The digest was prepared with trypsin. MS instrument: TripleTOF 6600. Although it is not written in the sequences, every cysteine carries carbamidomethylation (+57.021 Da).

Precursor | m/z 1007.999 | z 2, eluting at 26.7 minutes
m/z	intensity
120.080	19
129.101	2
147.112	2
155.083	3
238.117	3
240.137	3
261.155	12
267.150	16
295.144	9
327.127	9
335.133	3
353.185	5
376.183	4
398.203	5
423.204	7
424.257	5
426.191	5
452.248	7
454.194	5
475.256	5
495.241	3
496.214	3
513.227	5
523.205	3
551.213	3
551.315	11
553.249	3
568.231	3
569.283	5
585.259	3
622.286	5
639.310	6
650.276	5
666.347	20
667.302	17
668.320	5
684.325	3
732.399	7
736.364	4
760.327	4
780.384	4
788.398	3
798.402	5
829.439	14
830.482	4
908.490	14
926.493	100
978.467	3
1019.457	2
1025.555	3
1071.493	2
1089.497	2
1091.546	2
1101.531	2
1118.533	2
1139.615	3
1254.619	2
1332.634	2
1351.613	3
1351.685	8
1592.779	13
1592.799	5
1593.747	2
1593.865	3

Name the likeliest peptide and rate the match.
FFQPGSPDNVPPGTVVDNK (prob. 0.99)

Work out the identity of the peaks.
120.080 F immonium; 129.101 y1-H2O; 147.112 y1; 155.083 internal PG; 261.155 y2; 267.150 a2; 295.144 b2; 327.127 internal PDN; 353.185 internal PPGT; 376.183 y3; 423.204 b3; 452.248 internal PPGTV; 454.194 internal PGSPD; 475.256 y4; 732.399 y7; 788.398 y16-NH3^2; 829.439 y8; 908.490 y9-H2O; 926.493 y9; 1025.555 y10; 1071.493 b10-H2O; 1089.497 b10; 1139.615 y11; 1254.619 y12; 1351.685 y13; 1592.799 y16